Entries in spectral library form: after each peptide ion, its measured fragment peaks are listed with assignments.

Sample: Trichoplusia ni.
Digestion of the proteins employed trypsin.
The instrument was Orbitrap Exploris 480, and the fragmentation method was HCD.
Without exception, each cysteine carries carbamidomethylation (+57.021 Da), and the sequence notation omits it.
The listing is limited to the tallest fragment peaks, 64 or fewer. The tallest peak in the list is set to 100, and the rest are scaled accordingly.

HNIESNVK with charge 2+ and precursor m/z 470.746
120.656 (rel. 24)
128.153 (rel. 24)
129.103 (rel. 64) (y1-H2O)
130.087 (rel. 63) (y1-NH3)
137.487 (rel. 21)
147.114 (rel. 98) (y1)
153.436 (rel. 21)
207.088 (rel. 31)
214.836 (rel. 22)
246.183 (rel. 28) (y2)
252.111 (rel. 100) (b2)
365.194 (rel. 43) (b3)
447.259 (rel. 49) (y4)
477.768 (rel. 21)
576.303 (rel. 34) (y5)
667.321 (rel. 26) (a6)
689.386 (rel. 30) (y6)
695.315 (rel. 46) (b6)
794.384 (rel. 32) (b7)
803.432 (rel. 96) (y7)
Estimated probability: 99%

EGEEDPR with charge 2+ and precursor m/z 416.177
129.103 (rel. 11)
130.051 (rel. 7)
141.067 (rel. 7)
143.755 (rel. 3)
169.061 (rel. 15) (b2-H2O)
175.120 (rel. 13) (y1)
179.175 (rel. 3)
187.073 (rel. 5) (b2)
210.027 (rel. 3)
241.083 (rel. 7)
261.902 (rel. 3)
270.112 (rel. 4)
272.173 (rel. 100) (y2)
298.105 (rel. 5) (b3-H2O)
338.101 (rel. 4)
343.577 (rel. 3)
371.068 (rel. 3)
380.138 (rel. 5)
407.341 (rel. 3)
467.190 (rel. 3)
485.249 (rel. 3)
498.236 (rel. 5) (y4-H2O)
511.093 (rel. 3)
516.241 (rel. 4) (y4)
516.757 (rel. 3)
669.805 (rel. 4)
699.687 (rel. 3)
718.711 (rel. 4)
Estimated probability: 95%

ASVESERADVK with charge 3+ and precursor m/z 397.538
120.081 (rel. 2)
124.076 (rel. 2)
129.103 (rel. 53) (y1-H2O)
130.087 (rel. 36) (y1-NH3)
131.082 (rel. 42) (a2)
141.067 (rel. 3) (b2-H2O)
141.103 (rel. 3)
147.114 (rel. 67) (y1)
159.077 (rel. 29) (b2)
159.114 (rel. 75) (SV-CO internal)
169.098 (rel. 5) (SV-H2O internal)
175.120 (rel. 2)
183.151 (rel. 1)
187.109 (rel. 18) (SV internal)
199.072 (rel. 2) (ES-H2O internal)
201.124 (rel. 16) (VE-CO internal)
217.083 (rel. 2) (ES internal)
228.172 (rel. 9) (y2-H2O)
229.119 (rel. 9) (VE internal)
229.156 (rel. 2) (y2-NH3)
240.136 (rel. 6) (b3-H2O)
246.183 (rel. 100) (y2)
316.152 (rel. 2) (SVE internal)
343.176 (rel. 3) (RAD internal)
348.197 (rel. 1)
365.702 (rel. 2)
402.716 (rel. 11) (y7²⁺)
432.248 (rel. 2) (y4)
458.232 (rel. 9) (y8-H2O²⁺)
466.734 (rel. 3)
467.238 (rel. 28) (y8²⁺)
472.219 (rel. 3) (ERAD internal)
516.773 (rel. 21) (y9²⁺)
528.268 (rel. 3)
551.284 (rel. 3) (y10-H2O²⁺)
559.250 (rel. 27)
560.293 (rel. 19) (y10²⁺)
565.284 (rel. 2)
588.352 (rel. 5) (y5)
601.296 (rel. 1)
616.307 (rel. 5)
658.319 (rel. 3)
670.283 (rel. 16)
676.331 (rel. 5)
688.293 (rel. 59)
715.376 (rel. 5)
717.394 (rel. 4) (y6)
759.367 (rel. 3) (b7)
769.349 (rel. 4)
786.418 (rel. 4) (y7-H2O)
787.362 (rel. 63)
802.409 (rel. 4)
804.426 (rel. 38) (y7)
805.441 (rel. 11)
856.381 (rel. 7)
874.395 (rel. 54)
884.378 (rel. 7)
886.432 (rel. 6)
897.446 (rel. 2)
904.446 (rel. 2)
915.458 (rel. 12) (y8-H2O)
933.469 (rel. 47) (y8)
973.466 (rel. 6)
991.480 (rel. 1)
Estimated probability: 99%

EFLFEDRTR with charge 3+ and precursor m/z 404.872
120.082 (rel. 67) (Imm-F)
121.037 (rel. 2)
129.103 (rel. 3)
146.312 (rel. 2)
175.120 (rel. 10) (y1)
179.725 (rel. 2)
186.093 (rel. 5)
216.639 (rel. 14) (y3²⁺)
231.114 (rel. 30)
233.166 (rel. 11)
249.124 (rel. 17) (a2)
259.109 (rel. 3) (b2-H2O)
271.684 (rel. 2)
274.152 (rel. 23) (y4²⁺)
277.173 (rel. 3)
282.145 (rel. 2)
329.670 (rel. 7) (y5-H2O²⁺)
330.163 (rel. 2) (y5-NH3²⁺)
338.673 (rel. 21) (y5²⁺)
386.173 (rel. 2)
390.197 (rel. 3)
412.208 (rel. 100) (y6²⁺)
415.246 (rel. 3) (y3-NH3)
426.224 (rel. 3)
468.751 (rel. 71) (y7²⁺)
468.792 (rel. 4)
470.541 (rel. 2)
530.272 (rel. 10) (y4-NH3)
542.791 (rel. 2)
642.287 (rel. 3)
659.317 (rel. 12) (y5-NH3)
781.398 (rel. 3)
806.384 (rel. 6) (y6-NH3)
823.411 (rel. 4) (y6)
1188.542 (rel. 3)
Estimated probability: 99%